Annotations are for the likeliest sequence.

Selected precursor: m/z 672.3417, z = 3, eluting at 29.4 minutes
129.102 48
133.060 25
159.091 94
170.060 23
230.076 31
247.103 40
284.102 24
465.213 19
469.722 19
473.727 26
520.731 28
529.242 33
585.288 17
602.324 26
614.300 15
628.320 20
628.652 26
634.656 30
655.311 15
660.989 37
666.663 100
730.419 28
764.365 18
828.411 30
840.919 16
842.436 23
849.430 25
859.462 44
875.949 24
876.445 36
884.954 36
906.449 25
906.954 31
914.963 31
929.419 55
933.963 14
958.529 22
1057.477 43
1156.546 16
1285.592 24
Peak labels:
133.06 y1
247.10 y2
602.32 y5
730.42 y6
859.46 y7
958.53 y8
914.96 y15^2
585.29 b4
929.42 b7
465.21 b7^2
1057.48 b8
529.24 b8^2
1156.55 b9
1285.59 b10
764.37 b12^2
828.41 b13^2
884.95 b14^2
230.08 y2-NH3
842.44 y7-NH3
849.43 y14-NH3^2
906.45 y15-NH3^2
284.10 b2-NH3
520.73 b8-NH3^2
875.95 b14-H2O^2
876.45 b14-NH3^2
666.66 p-NH3^3
159.09 imm W
906.95 y15-NH3^2 13C
Candidate: WNQRQSEQVEKNKINN
Confidence: 99%
Could also be: nothing close
Modifications: none
Chemical formula: C84H135N29O29
Calculated monoisotopic mass: 2013.9980 Da
Mass error: +2.6 ppm
Intensity explained: 77%
Bonds covered: 11 of 15
Taxon: Homo sapiens
Measured neutral mass: 2014.003 Da

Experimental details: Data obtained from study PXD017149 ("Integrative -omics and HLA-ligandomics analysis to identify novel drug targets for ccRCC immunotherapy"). The sample under study is from Homo sapiens. The sample: material: tumor tissue; clinical group: clear cell renal cell carcinoma; extract: HLA class II peptides (Tü39 and L243 immunoprecipitation). Was there a digestion step? No, the peptides were measured without protease treatment. Fragmentation by HCD; spectra measured on LTQ Orbitrap.